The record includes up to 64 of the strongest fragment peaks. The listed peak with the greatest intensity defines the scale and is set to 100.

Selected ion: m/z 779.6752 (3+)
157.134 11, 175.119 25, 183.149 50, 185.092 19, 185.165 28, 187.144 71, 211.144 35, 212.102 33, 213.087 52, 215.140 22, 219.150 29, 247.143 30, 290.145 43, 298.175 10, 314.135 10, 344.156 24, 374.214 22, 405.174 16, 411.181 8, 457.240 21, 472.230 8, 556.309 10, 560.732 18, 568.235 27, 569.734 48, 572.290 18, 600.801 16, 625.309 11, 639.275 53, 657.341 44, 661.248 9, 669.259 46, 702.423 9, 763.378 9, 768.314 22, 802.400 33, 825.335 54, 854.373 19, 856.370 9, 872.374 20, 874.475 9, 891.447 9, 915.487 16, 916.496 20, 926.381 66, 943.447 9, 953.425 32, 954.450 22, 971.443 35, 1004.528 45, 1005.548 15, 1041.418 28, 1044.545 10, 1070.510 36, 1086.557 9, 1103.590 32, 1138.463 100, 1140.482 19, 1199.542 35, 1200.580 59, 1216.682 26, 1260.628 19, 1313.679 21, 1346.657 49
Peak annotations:
1138.46 → y10+
187.14 → a2+
926.38 → y8+
825.34 → y7+
639.28 → y5+
213.09 → internal PD
569.73 → y10++
290.15 → y2+
1070.51 → b9+
971.44 → b8+
1199.54 → b10+
953.43 → b8-H2O+
1041.42 → y9+
568.24 → y4+
215.14 → b2+
768.31 → y6+
872.37 → b7+
185.09 → internal PD-CO
560.73 → y10-H2O++
405.17 → y3+
625.31 → b5+
314.14 → internal PDT
943.45 → a8+
411.18 → internal C[Carbamidomethyl]IH
Best match: TIC[Carbamidomethyl]IHC[Carbamidomethyl]SVVEPDTGEAYDRD (firm)
Calculated mass: 2336.0049 Da; Precursor mass error: -0.5 ppm; Cleavages seen: 14 of 19; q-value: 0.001; Specificity: one end was not made by the enzyme; Order not fixed by the main ion series: T1-I2, C3-H5, C6-S7, R19-D20

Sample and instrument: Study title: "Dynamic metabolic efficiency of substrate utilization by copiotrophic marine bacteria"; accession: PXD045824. The study's record names Alteromonas macleodii and Ruegeria pomeroyi DSS-3. Conditions of this sample: strain: DSS-3; material: cells; medium: acetate. The protease here was trypsin. MS instrument: Orbitrap Fusion.